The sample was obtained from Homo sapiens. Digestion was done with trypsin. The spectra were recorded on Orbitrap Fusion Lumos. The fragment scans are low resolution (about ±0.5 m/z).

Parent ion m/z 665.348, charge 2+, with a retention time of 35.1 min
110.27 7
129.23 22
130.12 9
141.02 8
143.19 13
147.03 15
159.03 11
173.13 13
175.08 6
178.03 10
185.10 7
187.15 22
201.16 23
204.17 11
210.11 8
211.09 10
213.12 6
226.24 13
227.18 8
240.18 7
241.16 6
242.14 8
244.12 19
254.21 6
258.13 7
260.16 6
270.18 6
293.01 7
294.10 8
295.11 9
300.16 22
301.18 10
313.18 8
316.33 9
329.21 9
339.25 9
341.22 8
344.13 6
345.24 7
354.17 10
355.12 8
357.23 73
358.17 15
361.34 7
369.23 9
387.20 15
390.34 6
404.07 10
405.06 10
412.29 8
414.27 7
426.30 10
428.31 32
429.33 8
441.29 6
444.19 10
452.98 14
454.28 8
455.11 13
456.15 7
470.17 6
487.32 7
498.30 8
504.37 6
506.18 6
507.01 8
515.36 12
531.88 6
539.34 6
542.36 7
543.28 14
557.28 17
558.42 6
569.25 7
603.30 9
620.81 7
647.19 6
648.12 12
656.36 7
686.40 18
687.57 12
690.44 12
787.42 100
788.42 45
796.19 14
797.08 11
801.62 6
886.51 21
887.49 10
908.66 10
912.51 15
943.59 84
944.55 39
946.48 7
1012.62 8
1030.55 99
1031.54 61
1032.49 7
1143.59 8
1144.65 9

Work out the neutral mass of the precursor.
Subtract 1.00728 from the m/z and multiply the result by 2: 1328.681 Da.

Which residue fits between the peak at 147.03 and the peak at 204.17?
Peak-to-peak difference 57.14; matches glycine (G), residue mass 57.02.

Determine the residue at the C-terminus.
Lysine (K).

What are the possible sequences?
EAVQEERQRGK
Conf.: very strong

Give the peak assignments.
147.03: y1 | 173.13: a2 | 187.15: y2-NH3 | 201.16: b2 | 204.17: y2 | 300.16: b3 | 387.20: y6^2 | 428.31: b4 | 429.33: b4 13C | 539.34: b5-H2O | 557.28: b5 | 558.42: b5 13C | 656.36: precursor-H2O^2 | 686.40: b6 | 1012.62: y8-H2O | 1030.55: y8 | 1031.54: y8 13C